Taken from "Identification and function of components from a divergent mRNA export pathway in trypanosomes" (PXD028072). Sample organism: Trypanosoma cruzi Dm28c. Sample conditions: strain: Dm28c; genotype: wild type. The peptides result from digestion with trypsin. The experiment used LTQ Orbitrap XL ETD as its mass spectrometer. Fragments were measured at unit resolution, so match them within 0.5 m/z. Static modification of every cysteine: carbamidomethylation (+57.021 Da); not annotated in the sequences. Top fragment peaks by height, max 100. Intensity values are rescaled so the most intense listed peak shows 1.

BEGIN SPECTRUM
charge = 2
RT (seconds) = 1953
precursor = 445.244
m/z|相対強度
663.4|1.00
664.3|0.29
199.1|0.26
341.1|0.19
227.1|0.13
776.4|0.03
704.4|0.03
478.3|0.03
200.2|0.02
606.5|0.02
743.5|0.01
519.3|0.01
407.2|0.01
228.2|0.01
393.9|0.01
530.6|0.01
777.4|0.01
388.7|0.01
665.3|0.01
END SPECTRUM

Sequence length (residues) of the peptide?
8 residues.

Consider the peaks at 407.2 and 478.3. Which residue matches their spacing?
The spacing comes out at 71.1. That corresponds to alanine (A), residue mass 71.0.

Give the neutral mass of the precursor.
The neutral mass is 888.473 Da, from (m/z − 1.00728) × 2.

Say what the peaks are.
407.2 -> y3 +MEK; 478.3 -> y4 +A; 663.4 -> y6 +GQ; 776.4 -> y7 +I; 227.1 -> b2 +LI; 199.1 -> a2; 664.3 -> y6 isotope; 777.4 -> y7 isotope

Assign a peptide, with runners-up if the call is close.
LIGQAMEK (confident)

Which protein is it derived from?
Chaperonin HSP60, mitochondrial (HSP60, Q95046), residues 168 to 175 (shared; other genes: 16).

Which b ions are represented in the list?
b2.

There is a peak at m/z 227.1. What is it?
What appears at m/z 227.1 is b2, namely the first 2 residues (LI), charge 1+.

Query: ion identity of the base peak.
The signal at m/z 663.4 is annotated y6: the last 6 residues (GQAMEK), charge 1+.